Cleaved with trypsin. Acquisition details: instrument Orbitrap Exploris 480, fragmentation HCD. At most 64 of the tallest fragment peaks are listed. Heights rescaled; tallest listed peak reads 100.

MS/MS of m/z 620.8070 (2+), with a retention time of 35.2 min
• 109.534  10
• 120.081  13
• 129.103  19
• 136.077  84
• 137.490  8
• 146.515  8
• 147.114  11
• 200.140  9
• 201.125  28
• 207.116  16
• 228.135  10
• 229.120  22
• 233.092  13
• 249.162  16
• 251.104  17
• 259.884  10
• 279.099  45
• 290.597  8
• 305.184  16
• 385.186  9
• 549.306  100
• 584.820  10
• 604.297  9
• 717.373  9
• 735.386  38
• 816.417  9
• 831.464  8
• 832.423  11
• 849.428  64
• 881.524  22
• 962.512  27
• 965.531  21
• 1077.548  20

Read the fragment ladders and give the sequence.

The neutral mass of the precursor (m/z 620.8070, 2+) is 1239.599 Da.

y ladder, read from the C-terminal end, beginning with water plus a proton (19.018):
y1 147.114: +128.096 = K
y3 305.184: +158.070 = perhaps A + S, or G + T (order unknown)
y5 549.306: +244.122 = perhaps F + P, or L/I + M (order unknown)
y6 735.386: +186.080 = W
y7 849.428: +114.042 = N
y8 962.512: +113.084 = L/I
y9 1077.548: +115.036 = D
From the final y ion to the whole peptide (MH+): 163.06 = Y

From these steps alone: YDLNW<244.122><158.070>K. L is written for L/I.

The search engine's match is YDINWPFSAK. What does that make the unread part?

The gap of 244.122 is PF, calculated 244.121.
The gap of 158.070 is SA, calculated 158.069.
Whole peptide: calculated 1239.592 Da, measured 1239.599.

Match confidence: 99%
Assigned peaks: 147.114 (y1); 305.184 (y3); 549.306 (y5); 735.386 (y6); 849.428 (y7); 962.512 (y8); 1077.548 (y9); 279.099 (b2); 129.103 (y1-H2O); 200.140 (y2-H2O); 201.125 (y2-NH3); 717.373 (y6-H2O); 251.104 (a2); 228.135 (IN internal); 229.120 (DI internal); 120.081 (imm(F)); 136.077 (imm(Y))